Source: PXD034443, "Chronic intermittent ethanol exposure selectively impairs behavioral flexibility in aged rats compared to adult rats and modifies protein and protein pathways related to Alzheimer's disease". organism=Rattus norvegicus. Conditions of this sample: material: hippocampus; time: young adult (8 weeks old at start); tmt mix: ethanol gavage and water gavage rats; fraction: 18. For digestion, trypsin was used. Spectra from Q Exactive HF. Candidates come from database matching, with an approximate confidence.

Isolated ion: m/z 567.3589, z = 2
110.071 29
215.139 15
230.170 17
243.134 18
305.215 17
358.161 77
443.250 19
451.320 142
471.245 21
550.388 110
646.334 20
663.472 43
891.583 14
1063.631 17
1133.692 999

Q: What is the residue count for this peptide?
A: The peptide is 7 residues long.

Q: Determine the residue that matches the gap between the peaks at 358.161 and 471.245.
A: Gap of 113.084 observed, consistent with residue mass 113.084 for leucine or isoleucine (L/I).

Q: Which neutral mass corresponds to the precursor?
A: M = (m/z − 1.00728) × 2 = 1132.703 Da.

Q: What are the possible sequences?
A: LEDLIVK(tmtpro)
Match confidence: 99%

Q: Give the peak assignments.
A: a2 = 215.139 | b2 = 243.134 | tag ion = 305.215 | b3 = 358.161 | a4 = 443.250 | y1 = 451.320 | b4 = 471.245 | y2 = 550.388 | y3 = 663.472 | y5 = 891.583

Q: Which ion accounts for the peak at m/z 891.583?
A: The ion at m/z 891.583 is y5, corresponding to the last 5 residues (DLIVK), charge 1+.